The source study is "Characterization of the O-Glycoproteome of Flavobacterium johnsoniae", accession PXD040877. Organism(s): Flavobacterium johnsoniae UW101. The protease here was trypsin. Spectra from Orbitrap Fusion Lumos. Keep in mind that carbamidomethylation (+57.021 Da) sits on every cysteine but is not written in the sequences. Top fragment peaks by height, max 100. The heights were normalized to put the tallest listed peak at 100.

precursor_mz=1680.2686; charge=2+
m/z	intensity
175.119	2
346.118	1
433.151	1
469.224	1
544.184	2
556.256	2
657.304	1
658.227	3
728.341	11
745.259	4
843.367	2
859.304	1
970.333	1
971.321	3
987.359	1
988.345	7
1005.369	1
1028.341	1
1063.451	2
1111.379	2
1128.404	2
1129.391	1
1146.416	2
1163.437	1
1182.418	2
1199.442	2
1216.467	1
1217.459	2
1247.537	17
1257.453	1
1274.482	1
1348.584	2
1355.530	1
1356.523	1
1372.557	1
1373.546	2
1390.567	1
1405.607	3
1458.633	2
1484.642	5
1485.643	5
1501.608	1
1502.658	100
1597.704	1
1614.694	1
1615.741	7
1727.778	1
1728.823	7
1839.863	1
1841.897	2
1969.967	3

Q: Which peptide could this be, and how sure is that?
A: QSCGQNSNEGTAGVGAILIPGTPSGYDATSYMR
Confidence in the match: high

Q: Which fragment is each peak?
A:
y1	175.119
int(CGQ)	346.118
b4	433.151
y3	469.224
b5-17	544.184
y4	556.256
y5	657.304
b6-17	658.227
y6	728.341
b7-17	745.259
y7	843.367
b8-17	859.304
b9-18	987.359
b9-17	988.345
b9	1005.369
y9	1063.451
b11-17	1146.416
b11	1163.437
b12-18	1216.467
b12-17	1217.459
y11	1247.537
b13-17	1274.482
y12	1348.584
b14-18	1372.557
b14-17	1373.546
b14	1390.567
y13	1405.607
y14-18	1484.642
y14-17	1485.643
b16-17	1501.608
y14	1502.658
b17-17	1614.694
y15	1615.741
b18-17	1727.778
y16	1728.823
b19-18	1839.863
y17	1841.897
y19	1969.967

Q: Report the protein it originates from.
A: Peptidase family M57 (Fjoh_4241, A5FC16), residues 221 to 253.

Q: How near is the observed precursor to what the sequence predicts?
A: The mass error is +1.0 ppm, as the calculated m/z is 1680.2670.

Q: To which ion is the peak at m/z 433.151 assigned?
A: At m/z 433.151: b4, corresponding to the first 4 residues (QSCG), charge 1+.

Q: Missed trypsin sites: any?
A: No missed sites.